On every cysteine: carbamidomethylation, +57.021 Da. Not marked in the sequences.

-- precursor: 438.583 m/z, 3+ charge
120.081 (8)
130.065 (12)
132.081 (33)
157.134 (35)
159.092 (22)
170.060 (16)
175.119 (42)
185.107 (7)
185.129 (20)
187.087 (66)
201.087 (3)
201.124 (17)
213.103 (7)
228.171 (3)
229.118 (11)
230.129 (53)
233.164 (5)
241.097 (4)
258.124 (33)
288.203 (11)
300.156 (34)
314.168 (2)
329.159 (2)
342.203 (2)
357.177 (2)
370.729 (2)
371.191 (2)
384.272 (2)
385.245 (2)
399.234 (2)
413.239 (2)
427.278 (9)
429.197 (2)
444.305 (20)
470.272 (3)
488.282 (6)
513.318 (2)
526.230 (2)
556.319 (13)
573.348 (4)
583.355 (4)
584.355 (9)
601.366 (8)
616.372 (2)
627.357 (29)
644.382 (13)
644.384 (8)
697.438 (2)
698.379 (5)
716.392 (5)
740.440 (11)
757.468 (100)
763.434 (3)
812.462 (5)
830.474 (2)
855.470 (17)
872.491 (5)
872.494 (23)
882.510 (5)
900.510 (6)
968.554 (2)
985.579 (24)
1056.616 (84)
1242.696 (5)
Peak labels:
175.119 y_1 +R
444.305 y_3 +LR
573.348 y_4 +E
644.384 y_5 +A
757.468 y_6 +I
872.494 y_7 +D
985.579 y_8 +L
1056.616 y_9 +A
1242.696 y_10 +W
258.124 b_2 +AW
329.159 b_3 +A
427.278 y_3-NH3
556.319 y_4-NH3
627.357 y_5-NH3
740.440 y_6-NH3
855.470 y_7-NH3
968.554 y_8-NH3
230.129 a_2
157.134 internal-AL-CO
185.129 internal-AL
201.087 internal-AE
201.124 internal-LD-CO
229.118 internal-LD
300.156 internal-ALD
342.203 internal-LDI
399.234 internal-ELR
413.239 internal-ALDI
429.197 internal-DIAE
470.272 internal-AELR
159.092 Imm-W
Rank 1: AWALDIAELRR - almost certain, 99%
Modifications: none
Chemical formula: C59H96N18O16
Monoisotopic mass: 1312.7252 Da
Share of listed intensity explained: 70%
Backbone bonds with an ion: 9 of 10
From protein: Alanine aminotransferase 1 (Gpt, Q8QZR5)
Measured neutral mass: 1312.727 Da
Residues whose order the peaks leave open: L9-R10

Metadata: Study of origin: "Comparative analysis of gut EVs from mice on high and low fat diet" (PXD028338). The sample comes from Mus musculus. The sample: material: small intestine-derived extracellular vesicles; treatment: high-fat diet; extract: ultracentrifugation and sucrose cushion EV pellet. The digest was prepared with trypsin. Instrument used: Q Exactive HF.